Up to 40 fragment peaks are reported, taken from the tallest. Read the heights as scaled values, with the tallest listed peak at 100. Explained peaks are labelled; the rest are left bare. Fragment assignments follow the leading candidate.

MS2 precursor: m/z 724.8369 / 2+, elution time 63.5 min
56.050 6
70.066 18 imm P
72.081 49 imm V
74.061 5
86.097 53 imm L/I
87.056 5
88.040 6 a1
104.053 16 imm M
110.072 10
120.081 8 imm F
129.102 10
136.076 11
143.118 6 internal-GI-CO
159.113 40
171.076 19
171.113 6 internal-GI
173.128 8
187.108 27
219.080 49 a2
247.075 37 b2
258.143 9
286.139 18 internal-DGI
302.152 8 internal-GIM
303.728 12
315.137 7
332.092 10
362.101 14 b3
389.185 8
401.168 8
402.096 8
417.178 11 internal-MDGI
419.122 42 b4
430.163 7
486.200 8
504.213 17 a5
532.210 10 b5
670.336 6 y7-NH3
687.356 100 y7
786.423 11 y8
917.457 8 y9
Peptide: DMDGIMVPGGFGPR (highly likely, 90%)
PTMs: none | Molecular formula: C62H97N17O19S2 | Cleavages seen: 6 of 13 | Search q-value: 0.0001 | Taxon: Fructobacillus tropaeoli | Measured neutral mass: 1447.659 Da

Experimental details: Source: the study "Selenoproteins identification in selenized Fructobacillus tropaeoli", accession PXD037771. The sample originates from Fructobacillus tropaeoli. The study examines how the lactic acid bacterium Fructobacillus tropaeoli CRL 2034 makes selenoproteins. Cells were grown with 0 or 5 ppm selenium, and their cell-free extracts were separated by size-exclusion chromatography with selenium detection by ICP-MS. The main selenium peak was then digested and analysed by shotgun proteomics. Sample details: strain: CRL 2034; material: cell-free extract; medium: MRSf; time: 24 h growth; extract: size-exclusion chromatography selenium peak fraction, trypsin digest. Digest: trypsin. Note that the data were acquired on Q Exactive HF with HCD fragmentation.